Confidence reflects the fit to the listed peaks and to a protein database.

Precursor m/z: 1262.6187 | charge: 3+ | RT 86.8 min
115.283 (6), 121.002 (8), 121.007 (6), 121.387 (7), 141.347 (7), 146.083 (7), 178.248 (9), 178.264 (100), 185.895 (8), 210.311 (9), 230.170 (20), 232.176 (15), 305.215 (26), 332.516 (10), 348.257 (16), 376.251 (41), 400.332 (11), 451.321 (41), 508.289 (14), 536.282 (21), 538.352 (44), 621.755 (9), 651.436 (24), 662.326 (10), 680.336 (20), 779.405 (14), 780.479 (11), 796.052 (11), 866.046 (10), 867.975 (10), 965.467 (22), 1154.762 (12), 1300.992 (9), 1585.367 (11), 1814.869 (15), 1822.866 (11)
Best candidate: (+304.21)-AC(+57.02)GSVADC(+57.02)TFEELC(+57.02)ERPLGASDYLELSK(+304.21) (confidence 90%)
Modified residues: a TMTpro tag on the N-terminus, carbamidomethylation on C2, carbamidomethylation on C8, carbamidomethylation on C14 and a TMTpro tag on K28
Elemental formula: C149[13C]14H259N37[15N]4O55S3
Monoisotopic mass: 3784.8243 Da
Explained intensity: 49%
Bonds covered: 9 of 27
Precursor neutral mass: 3784.834 Da
Order not fixed by the main ion series: G3-S4, A6-D7, C8-L24
Fragment assignments:
115.283 6 ?
121.002 8 ?
121.007 6 ?
121.387 7 ?
141.347 7 ?
146.083 7 ?
178.248 9 ?
178.264 100 ?
185.895 8 ?
210.311 9 ?
230.170 20 ?
232.176 15 ?
305.215 26 tag ion
332.516 10 ?
348.257 16 a1
376.251 41 b1
400.332 11 ?
451.321 41 y1
508.289 14 a2
536.282 21 b2
538.352 44 y2
621.755 9 ?
651.436 24 y3
662.326 10 b4-H2O
680.336 20 b4
779.405 14 b5
780.479 11 y4
796.052 11 ?
866.046 10 ?
867.975 10 ?
965.467 22 b7
1154.762 12 ?
1300.992 9 ?
1585.367 11 ?
1814.869 15 ?
1822.866 11 ?

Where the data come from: Species: Mus musculus. Recorded for this sample: material: heart. The sample was digested using trypsin. Fragmentation was carried out by HCD, with Orbitrap Fusion Lumos as the instrument.